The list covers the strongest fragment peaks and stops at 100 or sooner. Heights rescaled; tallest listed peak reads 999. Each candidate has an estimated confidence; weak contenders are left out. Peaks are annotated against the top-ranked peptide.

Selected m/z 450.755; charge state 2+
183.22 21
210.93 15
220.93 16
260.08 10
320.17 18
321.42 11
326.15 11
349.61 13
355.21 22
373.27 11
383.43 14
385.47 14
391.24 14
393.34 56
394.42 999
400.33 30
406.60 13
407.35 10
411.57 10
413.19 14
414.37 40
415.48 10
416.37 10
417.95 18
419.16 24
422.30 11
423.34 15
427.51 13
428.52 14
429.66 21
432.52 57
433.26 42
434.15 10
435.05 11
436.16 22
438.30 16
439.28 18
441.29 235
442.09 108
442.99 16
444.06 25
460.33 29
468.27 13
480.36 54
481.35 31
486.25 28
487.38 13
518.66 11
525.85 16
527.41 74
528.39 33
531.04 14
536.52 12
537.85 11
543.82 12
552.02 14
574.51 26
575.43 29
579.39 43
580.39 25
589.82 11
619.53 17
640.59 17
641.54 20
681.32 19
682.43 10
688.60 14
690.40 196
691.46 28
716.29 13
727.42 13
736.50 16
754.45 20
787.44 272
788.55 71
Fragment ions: 460.33 is y4, 575.43 is y5 +D, 690.40 is y6 +D, 787.44 is y7 +P, 394.42 is y7^2+, 441.29 is b4, 183.22 is a2, 691.46 is y6 M+1, 788.55 is y7 M+1
Shortlist:
1. LPDDSLIK, probability 0.99
PTMs: none | Elemental formula: C40H69N9O14 | Calculated monoisotopic mass: 899.4964 Da | Explained intensity: 57% | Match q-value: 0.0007 | Order taken from the database: S5-K8

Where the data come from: The study's record names Bathymodiolus thermophilus and Bathymodiolus azoricus. Sample details: material: gill tissue. Digestion: trypsin. Fragments were measured at unit resolution, so match them within 0.5 m/z.